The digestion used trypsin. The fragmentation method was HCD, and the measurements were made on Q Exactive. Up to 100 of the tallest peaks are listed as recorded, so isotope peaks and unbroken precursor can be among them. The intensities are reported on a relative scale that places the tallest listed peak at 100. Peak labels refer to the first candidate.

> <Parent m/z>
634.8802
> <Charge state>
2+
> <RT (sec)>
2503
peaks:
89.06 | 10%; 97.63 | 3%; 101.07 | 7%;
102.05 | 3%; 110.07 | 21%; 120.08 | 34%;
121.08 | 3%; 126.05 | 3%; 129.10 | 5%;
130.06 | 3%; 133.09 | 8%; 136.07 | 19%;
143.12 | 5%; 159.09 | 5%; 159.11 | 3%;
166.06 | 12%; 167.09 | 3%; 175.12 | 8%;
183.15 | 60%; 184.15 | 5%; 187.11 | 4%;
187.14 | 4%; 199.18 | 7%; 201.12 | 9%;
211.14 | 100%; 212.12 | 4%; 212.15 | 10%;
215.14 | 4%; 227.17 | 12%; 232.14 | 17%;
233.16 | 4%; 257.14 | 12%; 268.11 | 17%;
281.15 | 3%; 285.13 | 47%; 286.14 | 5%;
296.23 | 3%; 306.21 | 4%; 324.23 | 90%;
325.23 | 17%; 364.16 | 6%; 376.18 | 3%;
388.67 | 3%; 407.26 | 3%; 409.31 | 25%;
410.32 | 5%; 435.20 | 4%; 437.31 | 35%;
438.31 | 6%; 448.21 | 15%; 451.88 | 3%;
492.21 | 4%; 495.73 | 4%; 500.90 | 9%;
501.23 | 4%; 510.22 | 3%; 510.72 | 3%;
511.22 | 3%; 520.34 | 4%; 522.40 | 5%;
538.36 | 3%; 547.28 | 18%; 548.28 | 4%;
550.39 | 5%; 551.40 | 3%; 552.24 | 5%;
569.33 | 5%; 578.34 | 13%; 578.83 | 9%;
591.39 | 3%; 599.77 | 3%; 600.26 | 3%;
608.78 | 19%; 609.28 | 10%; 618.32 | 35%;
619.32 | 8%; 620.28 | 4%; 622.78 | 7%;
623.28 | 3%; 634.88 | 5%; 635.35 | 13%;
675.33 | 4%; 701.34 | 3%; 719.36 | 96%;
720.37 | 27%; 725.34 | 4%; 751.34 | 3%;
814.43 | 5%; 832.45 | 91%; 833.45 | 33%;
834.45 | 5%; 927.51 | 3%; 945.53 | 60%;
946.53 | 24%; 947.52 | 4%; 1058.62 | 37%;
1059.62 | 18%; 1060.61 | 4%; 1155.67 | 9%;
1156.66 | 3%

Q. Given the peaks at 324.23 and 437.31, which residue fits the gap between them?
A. Observed 113.08, residue mass 113.08, matched to leucine or isoleucine (L/I).

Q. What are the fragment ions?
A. {"175.12": "y1", "232.14": "y2", "448.21": "y4", "547.28": "y5", "618.32": "y6", "719.36": "y7", "832.45": "y8", "945.53": "y9", "1058.62": "y10", "1155.67": "y11", "578.34": "y11++", "211.14": "b2", "324.23": "b3", "437.31": "b4", "550.39": "b5", "927.51": "y9-H2O", "569.33": "y11-H2O++", "306.21": "b3-H2O", "183.15": "a2", "296.23": "a3", "409.31": "a4", "522.40": "a5", "159.11": "internal VS-CO", "187.11": "internal VS", "187.14": "internal LT-CO", "199.18": "internal LL-CO", "215.14": "internal LT", "227.17": "internal LL", "538.36": "internal PLLLT", "102.05": "immonium E", "184.15": "a2 M+1", "212.15": "b2 M+1", "325.23": "b3 M+1", "410.32": "a4 M+1", "438.31": "b4 M+1", "548.28": "y5 M+1", "551.40": "b5 M+1", "578.83": "y11++ M+1", "619.32": "y6 M+1", "720.37": "y7 M+1", "833.45": "y8 M+1", "946.53": "y9 M+1", "1059.62": "y10 M+1"}

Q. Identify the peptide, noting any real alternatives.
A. {"LPLLLTAVSEGR": 0.99}

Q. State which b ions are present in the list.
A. b2, b3, b4 and b5.

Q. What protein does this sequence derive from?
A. Multifunctional protein CAD (CAD, P27708), residues 1711 to 1722.

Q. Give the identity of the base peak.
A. The ion b2 gives the peak at m/z 211.14; it corresponds to the first 2 residues (LP), charge 1+.

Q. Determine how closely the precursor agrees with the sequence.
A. Referenced to the computed m/z of 634.8823, the error is -3.3 ppm.